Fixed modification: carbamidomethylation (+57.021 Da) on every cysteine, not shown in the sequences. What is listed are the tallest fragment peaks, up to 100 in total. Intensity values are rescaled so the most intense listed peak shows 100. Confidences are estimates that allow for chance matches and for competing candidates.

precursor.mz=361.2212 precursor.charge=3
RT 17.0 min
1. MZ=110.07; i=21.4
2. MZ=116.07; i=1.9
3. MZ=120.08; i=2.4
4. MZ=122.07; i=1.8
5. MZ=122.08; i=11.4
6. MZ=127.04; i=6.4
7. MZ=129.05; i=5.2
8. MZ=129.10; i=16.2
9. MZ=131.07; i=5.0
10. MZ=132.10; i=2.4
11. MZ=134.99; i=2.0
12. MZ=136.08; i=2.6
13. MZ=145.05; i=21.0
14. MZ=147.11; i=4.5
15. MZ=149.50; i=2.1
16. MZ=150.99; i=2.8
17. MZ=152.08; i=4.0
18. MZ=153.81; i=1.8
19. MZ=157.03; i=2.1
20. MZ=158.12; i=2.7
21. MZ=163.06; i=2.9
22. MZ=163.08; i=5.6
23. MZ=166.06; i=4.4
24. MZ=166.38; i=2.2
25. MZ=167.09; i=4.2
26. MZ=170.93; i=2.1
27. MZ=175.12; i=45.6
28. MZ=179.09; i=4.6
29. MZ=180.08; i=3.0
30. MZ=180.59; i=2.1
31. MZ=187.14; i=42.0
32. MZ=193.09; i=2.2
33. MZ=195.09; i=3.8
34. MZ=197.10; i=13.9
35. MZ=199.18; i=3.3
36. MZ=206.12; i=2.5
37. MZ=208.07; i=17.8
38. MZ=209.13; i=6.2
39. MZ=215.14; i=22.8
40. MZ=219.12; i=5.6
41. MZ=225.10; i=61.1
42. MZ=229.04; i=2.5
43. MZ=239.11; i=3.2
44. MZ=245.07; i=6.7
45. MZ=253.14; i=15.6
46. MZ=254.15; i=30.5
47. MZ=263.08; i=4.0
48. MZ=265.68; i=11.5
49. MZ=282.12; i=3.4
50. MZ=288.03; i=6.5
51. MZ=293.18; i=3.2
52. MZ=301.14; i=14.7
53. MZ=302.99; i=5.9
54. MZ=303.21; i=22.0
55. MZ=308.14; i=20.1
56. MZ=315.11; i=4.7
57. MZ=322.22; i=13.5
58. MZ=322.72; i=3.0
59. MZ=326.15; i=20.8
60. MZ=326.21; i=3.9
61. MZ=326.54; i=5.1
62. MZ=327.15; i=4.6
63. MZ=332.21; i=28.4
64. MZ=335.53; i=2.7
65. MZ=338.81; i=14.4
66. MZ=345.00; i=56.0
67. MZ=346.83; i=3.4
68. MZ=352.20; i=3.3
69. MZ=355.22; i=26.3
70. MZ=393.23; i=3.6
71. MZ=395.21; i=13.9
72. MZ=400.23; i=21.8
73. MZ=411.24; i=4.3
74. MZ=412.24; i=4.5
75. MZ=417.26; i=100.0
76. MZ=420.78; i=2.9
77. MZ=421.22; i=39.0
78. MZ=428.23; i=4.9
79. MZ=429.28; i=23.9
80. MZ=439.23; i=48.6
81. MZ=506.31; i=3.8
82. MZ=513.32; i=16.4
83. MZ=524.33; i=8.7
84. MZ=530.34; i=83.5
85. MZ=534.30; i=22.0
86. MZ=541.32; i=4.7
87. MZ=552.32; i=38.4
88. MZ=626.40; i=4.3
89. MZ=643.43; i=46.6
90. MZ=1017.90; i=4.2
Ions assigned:
110.07 → imm(H)
175.12 → y1
187.14 → internal-TL-CO
197.10 → a2
209.13 → y3(2+)
215.14 → internal-TL
225.10 → b2
239.11 → internal-HT
265.68 → y4(2+)
303.21 → y2
308.14 → b3-H2O
322.22 → y5(2+)
326.15 → b3
332.21 → y8(3+)
352.20 → internal-HTL
355.22 → p-H2O(3+)
400.23 → y3-NH3
411.24 → a4
417.26 → y3
421.22 → b4-H2O
429.28 → y7(2+)
439.23 → b4
513.32 → y4-NH3
530.34 → y4
534.30 → b5-H2O
552.32 → b5
626.40 → y5-NH3
643.43 → y5
Sequences that fit:
- SHTLLLNKR (confidence 0.99)
Molecular formula: C47H84N16O13
Theoretical neutral mass: 1080.6404 Da
Precursor error: +1.3 ppm
Bonds covered: 8 of 8
Protein: Pentatricopeptide repeat-containing protein 2, mitochondrial (PTCD2, Q8WV60)
Position in protein: 363-371
Precursor neutral mass: 1080.642 Da
Stretches of unproven order: none

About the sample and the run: Organism(s): Homo sapiens. The digest was prepared with trypsin. Precursor fragmentation: HCD.